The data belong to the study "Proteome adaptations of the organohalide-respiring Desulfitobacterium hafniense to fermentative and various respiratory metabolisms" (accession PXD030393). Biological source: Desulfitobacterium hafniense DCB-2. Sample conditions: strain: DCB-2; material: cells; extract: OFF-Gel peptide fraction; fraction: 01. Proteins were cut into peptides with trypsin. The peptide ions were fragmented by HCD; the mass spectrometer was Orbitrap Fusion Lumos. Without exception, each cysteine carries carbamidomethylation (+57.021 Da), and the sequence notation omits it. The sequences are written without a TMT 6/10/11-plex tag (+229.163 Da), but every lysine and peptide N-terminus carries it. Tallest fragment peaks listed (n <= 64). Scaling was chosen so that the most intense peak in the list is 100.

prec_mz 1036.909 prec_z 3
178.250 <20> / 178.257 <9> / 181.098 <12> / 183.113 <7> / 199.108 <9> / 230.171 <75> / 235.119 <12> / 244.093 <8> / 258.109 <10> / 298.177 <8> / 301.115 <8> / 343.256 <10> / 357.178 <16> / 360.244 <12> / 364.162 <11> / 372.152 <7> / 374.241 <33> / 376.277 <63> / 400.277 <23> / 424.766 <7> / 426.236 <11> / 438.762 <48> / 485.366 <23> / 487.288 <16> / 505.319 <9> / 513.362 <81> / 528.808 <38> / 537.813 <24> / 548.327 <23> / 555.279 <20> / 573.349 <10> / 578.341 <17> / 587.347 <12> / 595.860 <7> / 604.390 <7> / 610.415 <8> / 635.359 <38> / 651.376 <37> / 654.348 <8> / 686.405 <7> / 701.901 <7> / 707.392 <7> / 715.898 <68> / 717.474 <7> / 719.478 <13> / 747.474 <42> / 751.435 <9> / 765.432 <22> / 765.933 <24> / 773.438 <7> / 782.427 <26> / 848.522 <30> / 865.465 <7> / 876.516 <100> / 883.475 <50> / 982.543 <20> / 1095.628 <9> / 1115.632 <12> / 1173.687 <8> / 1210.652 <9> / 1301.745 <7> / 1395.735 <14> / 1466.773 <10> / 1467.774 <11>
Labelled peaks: {"y1+": 376.28, "y3+": 548.33, "y4+": 635.36, "y5+": 782.43, "y6+": 883.48, "y7+": 982.54, "y8+": 1095.63, "y9+": 1210.65, "y12+": 1395.74, "y13+": 1466.77, "b1+": 343.26, "b2+": 400.28, "b3+": 513.36, "b4+": 610.42, "b5+": 747.47, "b5++": 374.24, "b6+": 876.52, "b6++": 438.76, "b7++": 487.29, "b8++": 537.81, "b9+": 1173.69, "b9++": 587.35, "b10+": 1301.75, "b10++": 651.38, "b11++": 715.90, "b12++": 765.43, "y6-H2O+": 865.47, "b8-H2O++": 528.81, "b9-H2O++": 578.34, "a3+": 485.37, "a5+": 719.48, "a6+": 848.52, "int(PT-H2O)": 181.10, "int(PT)": 199.11, "int(PH)": 235.12, "int(GAD)": 244.09, "int(QE)": 258.11, "int(PTV)": 298.18, "int(GGAD)": 301.12, "int(VQE)": 357.18, "int(PHE)": 364.16, "int(PTVQ)": 426.24, "int(PTVQE)": 555.28, "int(PTVQEV)": 654.35, "intact tag": 230.17, "b12++ 13C": 765.93, "y13+ 13C": 1467.77}
Proposed peptides:
1. IGLPHEPTVQEVIAGGADLVTFSGDK [99%]
Molecular formula: C134[13C]8H228N32[15N]2O43
Bonds covered: 22 of 25
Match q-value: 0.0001
Measured neutral mass: 3107.705 Da